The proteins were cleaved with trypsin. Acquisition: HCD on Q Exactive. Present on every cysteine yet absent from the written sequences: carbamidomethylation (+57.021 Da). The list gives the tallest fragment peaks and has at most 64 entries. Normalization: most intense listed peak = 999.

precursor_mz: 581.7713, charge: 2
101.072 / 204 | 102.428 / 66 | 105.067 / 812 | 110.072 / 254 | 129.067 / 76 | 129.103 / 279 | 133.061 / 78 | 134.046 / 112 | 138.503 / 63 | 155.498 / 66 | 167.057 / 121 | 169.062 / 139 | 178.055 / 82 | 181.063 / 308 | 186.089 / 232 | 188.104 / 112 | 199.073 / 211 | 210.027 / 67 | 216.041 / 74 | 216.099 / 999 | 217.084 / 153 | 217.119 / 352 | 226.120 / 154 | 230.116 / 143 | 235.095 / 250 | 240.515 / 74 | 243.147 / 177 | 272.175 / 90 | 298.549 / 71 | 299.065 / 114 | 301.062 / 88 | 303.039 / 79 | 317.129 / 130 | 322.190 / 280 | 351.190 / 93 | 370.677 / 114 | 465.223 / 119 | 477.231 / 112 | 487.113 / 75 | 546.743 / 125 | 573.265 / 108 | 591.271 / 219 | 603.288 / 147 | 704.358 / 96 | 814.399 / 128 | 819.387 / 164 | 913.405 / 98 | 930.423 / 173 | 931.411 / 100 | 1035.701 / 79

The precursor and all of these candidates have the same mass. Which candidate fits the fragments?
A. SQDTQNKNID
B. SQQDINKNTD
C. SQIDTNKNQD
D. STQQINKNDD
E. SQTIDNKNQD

Chosen: B (SQQDINKNTD). b and y ions matched to peaks: 2 for A, 8 for B, 2 for C, 1 for D and 2 for E.

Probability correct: 0.99
Ion assignments: 101.072 Q immonium, 134.046 y1, 188.104 a2, 199.073 b2-17, 216.099 b2, 217.084 y2-18, 235.095 y2, 465.223 y8-18(2+), 477.231 y4, 573.265 precursor-17(2+), 591.271 y5, 704.358 y6, 814.399 b7, 819.387 y7, 930.423 y8-17